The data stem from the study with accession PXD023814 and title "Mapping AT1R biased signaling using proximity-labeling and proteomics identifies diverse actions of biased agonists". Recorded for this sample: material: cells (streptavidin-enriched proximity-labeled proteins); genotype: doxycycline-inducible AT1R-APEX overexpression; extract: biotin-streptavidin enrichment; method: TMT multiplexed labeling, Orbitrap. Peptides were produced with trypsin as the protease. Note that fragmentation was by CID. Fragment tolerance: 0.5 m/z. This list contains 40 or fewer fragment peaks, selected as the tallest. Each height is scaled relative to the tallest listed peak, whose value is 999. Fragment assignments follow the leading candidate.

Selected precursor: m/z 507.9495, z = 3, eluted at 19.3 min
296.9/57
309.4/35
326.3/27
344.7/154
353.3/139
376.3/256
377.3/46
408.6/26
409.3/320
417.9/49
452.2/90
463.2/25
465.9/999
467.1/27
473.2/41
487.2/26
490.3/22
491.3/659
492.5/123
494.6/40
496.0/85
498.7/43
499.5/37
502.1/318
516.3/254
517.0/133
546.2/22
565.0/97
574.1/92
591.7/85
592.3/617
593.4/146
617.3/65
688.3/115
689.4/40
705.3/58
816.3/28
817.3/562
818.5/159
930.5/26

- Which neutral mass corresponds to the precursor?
  From (m/z − 1.00728) × 3 we get 1520.827 Da.

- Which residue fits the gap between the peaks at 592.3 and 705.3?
  The spacing comes out at 113.0. That corresponds to leucine or isoleucine (L/I), residue mass 113.1.

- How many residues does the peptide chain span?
  Residue count: 10.

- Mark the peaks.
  [(465.9, "b7^2"), (491.3, "y2"), (592.3, "y3"), (817.3, "b6"), (409.3, "b6^2"), (502.1, "prec-H2O^3"), (376.3, "y1"), (516.3, "b8^2"), (818.5, "b6+i"), (344.7, "b5^2"), (593.4, "y3+i"), (353.3, "y4^2"), (492.5, "y2+i"), (688.3, "b5"), (565.0, "b9-H2O^2"), (574.1, "b9^2"), (617.3, "b4"), (705.3, "y4"), (417.9, "y5^2"), (377.3, "y1+i"), (473.2, "y2-H2O"), (689.4, "b5+i"), (930.5, "b7"), (546.2, "b3")]

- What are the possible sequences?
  {"[TMT6plex]-AMNAAEITDK[TMT6plex]": "firm, 99%"}

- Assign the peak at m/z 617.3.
  m/z 617.3 corresponds to b4, i.e. the first 4 residues (AMNA), charge 1+.